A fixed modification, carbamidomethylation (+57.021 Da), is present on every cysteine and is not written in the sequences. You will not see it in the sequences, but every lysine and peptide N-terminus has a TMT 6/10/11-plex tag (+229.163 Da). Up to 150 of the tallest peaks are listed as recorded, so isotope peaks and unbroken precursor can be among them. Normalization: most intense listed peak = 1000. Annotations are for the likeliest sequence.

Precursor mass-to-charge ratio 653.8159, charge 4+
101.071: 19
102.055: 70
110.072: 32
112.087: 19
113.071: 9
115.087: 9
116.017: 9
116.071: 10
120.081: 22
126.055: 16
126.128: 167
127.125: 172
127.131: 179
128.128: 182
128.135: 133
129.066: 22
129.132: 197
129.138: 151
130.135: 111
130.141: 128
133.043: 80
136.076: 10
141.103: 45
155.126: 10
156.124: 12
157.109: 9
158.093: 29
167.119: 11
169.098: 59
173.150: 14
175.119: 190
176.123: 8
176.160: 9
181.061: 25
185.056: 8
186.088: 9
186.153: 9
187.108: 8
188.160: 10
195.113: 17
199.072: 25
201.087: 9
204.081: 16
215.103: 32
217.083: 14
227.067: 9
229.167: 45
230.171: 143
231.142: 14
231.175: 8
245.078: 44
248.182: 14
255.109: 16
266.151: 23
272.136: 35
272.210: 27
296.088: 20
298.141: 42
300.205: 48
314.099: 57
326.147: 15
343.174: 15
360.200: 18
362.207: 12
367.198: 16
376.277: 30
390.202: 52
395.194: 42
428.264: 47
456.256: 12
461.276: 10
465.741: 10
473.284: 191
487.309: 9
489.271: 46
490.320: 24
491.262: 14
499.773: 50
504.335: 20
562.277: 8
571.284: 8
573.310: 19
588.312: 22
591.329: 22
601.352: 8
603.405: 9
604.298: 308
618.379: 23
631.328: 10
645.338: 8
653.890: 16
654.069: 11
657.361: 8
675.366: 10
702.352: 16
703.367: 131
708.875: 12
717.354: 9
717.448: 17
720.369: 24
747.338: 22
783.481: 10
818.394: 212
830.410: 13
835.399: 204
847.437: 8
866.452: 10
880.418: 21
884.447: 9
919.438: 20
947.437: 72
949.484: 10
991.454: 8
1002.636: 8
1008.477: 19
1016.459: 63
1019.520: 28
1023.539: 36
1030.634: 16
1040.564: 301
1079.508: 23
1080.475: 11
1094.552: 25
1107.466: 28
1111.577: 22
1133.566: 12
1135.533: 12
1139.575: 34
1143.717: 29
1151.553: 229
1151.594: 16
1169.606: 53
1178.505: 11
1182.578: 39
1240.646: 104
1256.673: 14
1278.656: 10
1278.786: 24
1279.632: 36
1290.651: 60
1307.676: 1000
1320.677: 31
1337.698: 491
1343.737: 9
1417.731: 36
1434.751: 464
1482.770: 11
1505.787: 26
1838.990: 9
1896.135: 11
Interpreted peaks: 102.055 = imm E; 110.072 = imm H; 112.087 = imm R-NH3; 126.128 = tag reporter; 127.125 = tag reporter; 127.131 = tag reporter; 128.128 = tag reporter; 128.135 = tag reporter; 129.132 = tag reporter; 129.138 = tag reporter; 130.135 = tag reporter; 130.141 = tag reporter; 133.043 = imm C(cam); 141.103 = int AP-CO; 157.109 = y1-H2O+; 158.093 = y1-NH3+; 167.119 = int PP-CO; 169.098 = int AP; 175.119 = y1+; 176.123 = y1+ isotope; 187.108 = int VD-CO; 195.113 = int PP; 201.087 = int AE; 215.103 = int VD; 217.083 = int DE-CO; 227.067 = int DE-H2O; 230.171 = intact tag; 231.175 = intact tag isotope; 245.078 = int DE; 266.151 = int APP; 298.141 = int PAE; 362.207 = a1+; 390.202 = b1+; 395.194 = int PPAE; 461.276 = a2+; 489.271 = b2+; 604.298 = b3+; 703.367 = b4+; 708.875 = y11-H2O++; 783.481 = y5+; 818.394 = b5+; 866.452 = int PCGKGH; 919.438 = a6+; 947.437 = b6+; 1023.539 = y7-NH3+; 1040.564 = y7+; 1107.466 = b7+; 1151.594 = y8-H2O+; 1169.606 = y8+; 1178.505 = b8+; 1240.646 = y9+; 1320.677 = y10-NH3+; 1337.698 = y10+; 1417.731 = y11-NH3+; 1434.751 = y11+; 1505.787 = y12+
Match: CVDVDECAPPAEPCGKGHR
Confidence: 0.99
Mods: only the fixed ones | Monoisotopic mass: 2611.2347 Da | Error: -0.1 ppm | Share of listed intensity explained: 59% | Backbone bonds with an ion: 14 of 18 | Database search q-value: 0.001 | Protein match: Fibulin-1 (FBLN1, P23142) | Measured neutral mass: 2611.234 Da | Order not fixed by the main ion series: P13-C14, G15-H18

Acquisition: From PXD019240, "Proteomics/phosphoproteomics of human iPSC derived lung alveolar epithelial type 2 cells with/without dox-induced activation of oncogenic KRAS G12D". Species: Homo sapiens. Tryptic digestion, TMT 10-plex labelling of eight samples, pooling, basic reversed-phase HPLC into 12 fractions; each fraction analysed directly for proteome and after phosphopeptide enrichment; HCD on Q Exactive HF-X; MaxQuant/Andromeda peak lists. Peptides were produced with trypsin as the protease. Instrument for these spectra: Q Exactive HF-X. Multiply charged fragments may be listed at their singly charged m/z, since the data were charge-deconvoluted.